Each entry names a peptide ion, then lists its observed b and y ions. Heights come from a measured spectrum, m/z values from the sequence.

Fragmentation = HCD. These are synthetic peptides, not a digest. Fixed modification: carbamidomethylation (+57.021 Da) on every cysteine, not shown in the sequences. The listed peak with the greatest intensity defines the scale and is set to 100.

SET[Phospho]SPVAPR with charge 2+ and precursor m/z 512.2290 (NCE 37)
175.12, 8 = y1
217.08, 18 = b2
270.17, 28 = y5²⁺
272.17, 23 = y2
313.68, 2 = y6²⁺
343.21, 25 = y3
398.10, 4 = b3
442.28, 19 = y4
539.33, 100 = y5
626.36, 32 = y6

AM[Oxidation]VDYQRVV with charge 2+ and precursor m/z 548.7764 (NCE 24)
118.09, 2 = y1
217.15, 6 = y2
219.08, 57 = b2
318.15, 16 = b3
373.26, 12 = y3
433.18, 10 = b4
439.74, 2 = y7²⁺
440.70, 19 = b7²⁺
490.24, 28 = b8²⁺
501.31, 12 = y4
513.26, 9 = y8²⁺
596.24, 3 = b5
664.38, 21 = y5
724.30, 2 = b6
779.40, 55 = y6
878.47, 100 = y7
880.40, 7 = b7
979.47, 3 = b8

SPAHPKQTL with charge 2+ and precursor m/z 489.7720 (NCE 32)
132.10, 20 = y1
185.09, 42 = b2
233.15, 45 = y2
256.13, 21 = b3
309.67, 2 = b6²⁺
361.21, 13 = y3
362.21, 19 = y6²⁺
373.70, 15 = b7²⁺
393.19, 77 = b4
397.73, 6 = y7²⁺
424.22, 29 = b8²⁺
446.26, 27 = y8²⁺
489.30, 15 = y4
586.36, 100 = y5
618.34, 19 = b6
723.41, 20 = y6
746.39, 12 = b7
794.45, 21 = y7
847.44, 6 = b8
891.50, 3 = y8

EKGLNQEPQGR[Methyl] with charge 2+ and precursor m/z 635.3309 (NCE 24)
246.16, 8 = y2
258.14, 16 = b2
315.17, 5 = b3
428.25, 15 = b4
471.27, 94 = y4
506.76, 4 = y9²⁺
542.29, 12 = b5
570.81, 30 = y10²⁺
600.31, 40 = y5
670.35, 11 = b6
728.37, 31 = y6
799.39, 27 = b7
842.41, 54 = y7
955.50, 11 = y8
1012.52, 100 = y9

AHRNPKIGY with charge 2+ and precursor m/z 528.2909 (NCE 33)
182.08, 16 = y1
209.10, 15 = b2
239.10, 16 = y2
288.65, 3 = b5²⁺
352.19, 11 = y3
352.70, 93 = b6²⁺
365.20, 10 = b3
409.24, 100 = b7²⁺
437.75, 35 = b8²⁺
479.25, 20 = b4
492.77, 17 = y8²⁺
576.30, 3 = b5
577.33, 4 = y5
691.38, 3 = y6
704.40, 49 = b6
817.48, 8 = b7
847.48, 13 = y7

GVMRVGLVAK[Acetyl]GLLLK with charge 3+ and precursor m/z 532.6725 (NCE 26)
147.11, 11 = y1
157.10, 8 = b2
260.20, 10 = y2
357.21, 16 = b7²⁺
357.25, 10 = y6²⁺
373.28, 8 = y3
392.77, 31 = y7²⁺
406.74, 10 = b8²⁺
442.30, 16 = y8²⁺
444.24, 6 = b4
486.36, 4 = y4
527.32, 5 = b10²⁺
543.31, 3 = b5
543.39, 54 = y5
555.83, 5 = b11²⁺
600.33, 10 = b6
612.37, 7 = b12²⁺
654.94, 9 = y12²⁺
668.91, 2 = b13²⁺
720.46, 86 = y13²⁺
784.53, 100 = y7
812.48, 36 = b8
883.60, 14 = y8
1053.70, 2 = y10
1110.65, 2 = b11